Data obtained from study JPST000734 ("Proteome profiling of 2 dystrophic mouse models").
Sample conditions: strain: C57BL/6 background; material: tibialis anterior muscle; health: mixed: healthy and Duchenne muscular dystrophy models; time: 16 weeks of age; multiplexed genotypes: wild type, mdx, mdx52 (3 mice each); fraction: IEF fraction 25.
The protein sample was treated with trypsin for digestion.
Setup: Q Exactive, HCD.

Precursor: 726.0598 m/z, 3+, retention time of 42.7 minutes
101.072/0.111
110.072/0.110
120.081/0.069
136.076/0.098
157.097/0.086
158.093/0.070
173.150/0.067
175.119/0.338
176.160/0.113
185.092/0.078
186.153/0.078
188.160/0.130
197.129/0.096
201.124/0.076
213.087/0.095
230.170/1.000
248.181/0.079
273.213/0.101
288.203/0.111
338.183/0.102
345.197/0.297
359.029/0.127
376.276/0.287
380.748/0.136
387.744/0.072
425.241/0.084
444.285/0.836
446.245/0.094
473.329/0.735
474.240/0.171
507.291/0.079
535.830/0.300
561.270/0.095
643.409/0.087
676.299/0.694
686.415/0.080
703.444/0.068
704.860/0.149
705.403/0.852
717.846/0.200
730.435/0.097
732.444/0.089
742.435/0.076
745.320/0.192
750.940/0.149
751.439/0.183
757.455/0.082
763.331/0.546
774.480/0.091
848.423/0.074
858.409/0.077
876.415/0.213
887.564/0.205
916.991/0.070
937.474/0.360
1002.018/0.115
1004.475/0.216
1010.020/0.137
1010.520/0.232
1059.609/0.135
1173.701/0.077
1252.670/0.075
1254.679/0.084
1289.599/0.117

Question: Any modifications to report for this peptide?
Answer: Yes: a TMT 6/10/11-plex tag on the N-terminus, deamidation on N4 and a TMT 6/10/11-plex tag on K15.

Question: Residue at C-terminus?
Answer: Arginine, written R.

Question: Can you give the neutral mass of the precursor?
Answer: By the relation M = (m/z − 1.00728) × 3, M is 2175.158 Da.

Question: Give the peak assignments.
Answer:
mz,ion
101.072,imm. Q
158.093,y1-NH3
175.119,y1
201.124,int. SI
230.170,cleaved tag
345.197,b1
387.744,y5 2+
444.285,y6 2+
446.245,a2
474.240,b2
561.270,b3
676.299,b4
686.415,y4-NH3
703.444,y4
745.320,b5-H2O
750.940,y12 2+
751.439,y12 2+ 13C
757.455,y5-NH3
763.331,b5
774.480,y5
848.423,a6
858.409,b6-H2O
876.415,b6
887.564,y6
1004.475,b7
1059.609,y8
1289.599,b10

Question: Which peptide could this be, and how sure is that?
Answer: [TMT6plex]-DESN[Deamidated]SIQLGDLAGNK[TMT6plex]R
Confidence: firm, 99%

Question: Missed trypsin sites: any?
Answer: Missed after K15; count 1.

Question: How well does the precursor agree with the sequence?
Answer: Theory gives m/z 726.0585; the error is then +1.8 ppm.

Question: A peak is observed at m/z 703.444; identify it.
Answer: That's y4 at m/z 703.444, in other words the last 4 residues (GNKR), charge 1+.